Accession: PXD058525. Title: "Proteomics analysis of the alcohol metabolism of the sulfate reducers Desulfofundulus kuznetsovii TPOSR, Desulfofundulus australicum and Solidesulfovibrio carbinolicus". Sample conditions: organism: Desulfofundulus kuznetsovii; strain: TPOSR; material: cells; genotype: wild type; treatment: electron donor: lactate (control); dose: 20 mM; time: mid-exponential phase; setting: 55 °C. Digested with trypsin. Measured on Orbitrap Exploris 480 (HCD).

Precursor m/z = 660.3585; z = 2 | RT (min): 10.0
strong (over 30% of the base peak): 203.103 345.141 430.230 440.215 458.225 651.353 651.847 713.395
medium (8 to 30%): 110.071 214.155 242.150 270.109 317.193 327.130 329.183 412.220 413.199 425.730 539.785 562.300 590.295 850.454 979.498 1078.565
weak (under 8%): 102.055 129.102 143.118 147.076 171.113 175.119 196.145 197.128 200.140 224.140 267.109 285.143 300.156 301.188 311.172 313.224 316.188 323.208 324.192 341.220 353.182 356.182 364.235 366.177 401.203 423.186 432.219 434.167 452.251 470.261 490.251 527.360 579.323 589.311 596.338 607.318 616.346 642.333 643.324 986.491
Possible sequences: {"QIVEHPALDAAR": 0.99}
Elemental formula: C57H94N18O18
Calculated mass: 1318.6993 Da
Mass error: +2.3 ppm
Matched intensity: 48%
Cleavages seen: 8 of 11
Peptide ends: one end was not made by the enzyme
Residues the ladder does not order: Q1-I2, A7-L8
Matched peaks: 102.055 -> Imm-E, 110.071 -> Imm-H, 175.119 -> y1, 214.155 -> a2, 224.140 -> b2-18, 242.150 -> b2, 267.109 -> EH internal, 300.156 -> ALD internal, 313.224 -> a3, 317.193 -> y3, 323.208 -> b3-18, 324.192 -> b3-17, 341.220 -> b3, 366.177 -> VEH internal, 425.730 -> y8^2, 432.219 -> y4, 452.251 -> b4-18, 470.261 -> b4, 490.251 -> y9^2, 539.785 -> y10^2, 579.323 -> a5, 589.311 -> b5-18, 590.295 -> b5-17, 607.318 -> b5, 616.346 -> y6, 651.353 -> p-18^2, 651.847 -> p-17^2, 713.395 -> y7, 850.454 -> y8, 979.498 -> y9, 986.491 -> b9-17, 1078.565 -> y10